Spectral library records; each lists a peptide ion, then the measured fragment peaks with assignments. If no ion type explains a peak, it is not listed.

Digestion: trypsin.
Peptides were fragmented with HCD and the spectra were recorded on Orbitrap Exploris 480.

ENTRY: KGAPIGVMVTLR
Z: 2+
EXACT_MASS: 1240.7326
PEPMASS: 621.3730
No.,M/Z,abundance,label
1,158.094,0.03,y1-NH3
2,168.113,0.05,b2-H2O
3,169.097,0.09,b2-NH3
4,175.119,0.18,y1
5,183.149,0.18,PI-CO internal
6,186.123,0.05,b2
7,211.143,0.06,PI internal
8,226.120,0.02,GAP internal
9,229.165,0.05,a3
10,239.150,0.08,b3-H2O
11,240.134,0.08,b3-NH3
12,257.161,0.28,b3
13,271.178,0.02,y2-NH3
14,354.216,0.03,b4
15,367.237,0.03,PIGV internal
16,439.303,0.04,a5
17,467.297,0.05,b5
18,488.321,0.06,y4
19,493.297,0.20,y9++
20,528.814,0.05,y10++
21,612.863,0.06,p-NH3++
22,619.360,0.20,y5
23,623.391,0.03,b7
24,718.429,0.09,y6
25,775.449,0.63,y7
26,888.536,0.20,y8
27,985.586,1.00,y9
28,1056.623,0.13,y10
29,1113.645,0.54,y11
P(correct): 0.99

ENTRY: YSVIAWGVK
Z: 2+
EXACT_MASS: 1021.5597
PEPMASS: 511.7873
No.,M/Z,abundance,label
1,129.102,0.05,y1-H2O
2,130.086,0.02,y1-NH3
3,136.076,1.00,imm. Y
4,147.113,0.09,y1
5,159.093,0.06,imm. W
6,159.112,0.09,SV-CO internal
7,185.129,0.01,IA internal
8,185.165,0.06,VI-CO internal
9,187.108,0.04,SV internal
10,213.160,0.03,VI internal
11,223.108,0.26,a2
12,230.128,0.01,AW-CO internal
13,233.092,0.10,b2-H2O
14,244.108,0.03,WG internal
15,246.182,0.03,y2
16,251.102,0.12,b2
17,258.124,0.03,AW internal
18,284.199,0.02,VIA internal
19,300.193,0.04,SVI internal
20,303.202,0.16,y3
21,315.145,0.05,AWG internal
22,332.161,0.08,b3-H2O
23,343.177,0.02,WGV internal
24,350.172,0.01,b3
25,371.232,0.04,SVIA internal
26,414.216,0.04,AWGV internal
27,428.226,0.05,IAWG internal
28,489.281,0.15,y4
29,560.319,0.25,y5
30,673.403,0.25,y6
31,772.472,0.22,y7
32,859.502,0.22,y8
P(correct): 0.99

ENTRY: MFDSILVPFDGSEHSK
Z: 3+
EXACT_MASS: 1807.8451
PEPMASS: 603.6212
No.,M/Z,abundance,label
1,120.081,1.00,imm. F
2,129.102,0.25,y1-H2O
3,147.113,0.15,y1
4,251.122,0.23,a2
5,298.139,0.14,DSI-H2O internal
6,316.152,0.20,DSI internal
7,371.203,0.09,y3
8,394.145,0.08,b3
9,481.174,0.09,b4
10,502.227,0.34,y9++
11,644.293,0.18,y6
12,759.327,0.57,y7
13,906.394,0.36,y8
14,985.432,0.08,y9-H2O
15,1003.447,0.56,y9
P(correct): 0.99

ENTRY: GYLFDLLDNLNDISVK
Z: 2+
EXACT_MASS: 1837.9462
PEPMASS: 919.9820
No.,M/Z,abundance,label
1,120.081,0.44,imm. F
2,129.102,0.23,y1-H2O
3,136.076,0.47,imm. Y
4,147.113,0.47,y1
5,193.097,0.66,a2
6,221.092,1.00,b2
7,333.213,0.43,y3
8,334.177,0.66,b3
9,446.298,0.23,y4
10,561.324,0.20,y5
11,675.373,0.32,y6
12,902.497,0.33,y8
13,1017.521,0.82,y9
14,1130.605,0.52,y10
15,1243.697,0.27,y11
16,1358.719,0.34,y12
P(correct): 0.99

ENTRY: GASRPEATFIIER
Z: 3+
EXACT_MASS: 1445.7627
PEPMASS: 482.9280
No.,M/Z,abundance,label
1,120.081,1.00,imm. F
2,129.066,0.13,b2
3,158.095,0.04,y1-NH3
4,175.119,0.44,y1
5,199.181,0.04,II-CO internal
6,215.140,0.04,IE-CO internal
7,221.128,0.12,TF-CO internal
8,227.175,0.03,II internal
9,233.164,0.13,FI-CO internal
10,243.134,0.05,IE internal
11,249.124,0.06,TF internal
12,261.161,0.05,FI internal
13,265.668,0.04,y4++
14,287.134,0.08,y2-NH3
15,304.162,0.19,y2
16,335.170,0.04,b7++
17,372.198,0.11,b4
18,376.687,0.07,b8-H2O++
19,385.693,0.09,b8++
20,400.221,0.06,y3-NH3
21,417.245,0.92,y3
22,459.228,0.03,b9++
23,470.239,0.04,SRPE internal
24,530.330,0.83,y4
25,570.300,0.05,a6
26,598.295,0.25,b6
27,641.333,0.09,a7
28,650.859,0.06,y11-H2O++
29,651.351,0.06,y11-NH3++
30,659.859,0.23,y11++
31,669.331,0.28,b7
32,677.397,0.44,y5
33,742.383,0.11,a8
34,752.367,0.31,b8-H2O
35,770.379,0.32,b8
36,778.443,0.09,y6
37,849.480,0.04,y7
38,889.455,0.14,a9
39,899.438,0.05,b9-H2O
40,917.447,0.21,b9
41,1075.581,0.05,y9
P(correct): 0.99

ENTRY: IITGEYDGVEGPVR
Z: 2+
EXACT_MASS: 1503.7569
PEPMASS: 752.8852
No.,M/Z,abundance,label
1,131.081,0.03,TG-CO internal
2,136.076,0.07,imm. Y
3,159.077,0.13,TG internal
4,169.134,0.02,PV-CO internal
5,175.119,0.11,y1
6,187.072,0.05,GE internal
7,187.144,0.03,IT-CO internal
8,197.129,0.03,PV internal
9,199.180,0.76,a2
10,215.139,0.06,IT internal
11,227.175,0.31,b2
12,254.150,0.02,GPV internal
13,270.108,0.03,TGE-H2O internal
14,272.161,0.02,ITG internal
15,288.119,0.18,TGE internal
16,310.212,0.02,b3-H2O
17,328.224,0.04,b3
18,350.133,0.02,GEY internal
19,354.214,0.02,y3-NH3
20,367.236,0.02,b4-H2O
21,371.243,0.03,y3
22,401.204,0.05,ITGE internal
23,411.237,0.03,y4-NH3
24,428.262,0.27,y4
25,451.182,0.03,TGEY internal
26,540.281,0.02,y5-NH3
27,557.304,0.17,y5
28,630.797,0.02,y12-H2O++
29,656.375,0.05,y6
30,687.338,0.02,y13-H2O++
31,713.394,0.48,y7
32,743.885,0.02,p-H2O++
33,828.421,0.33,y8
34,991.484,0.43,y9
35,1102.526,0.02,y10-H2O
36,1120.527,0.12,y10
37,1177.549,0.39,y11
38,1260.586,0.04,y12-H2O
39,1278.596,1.00,y12
40,1391.680,0.05,y13
P(correct): 0.99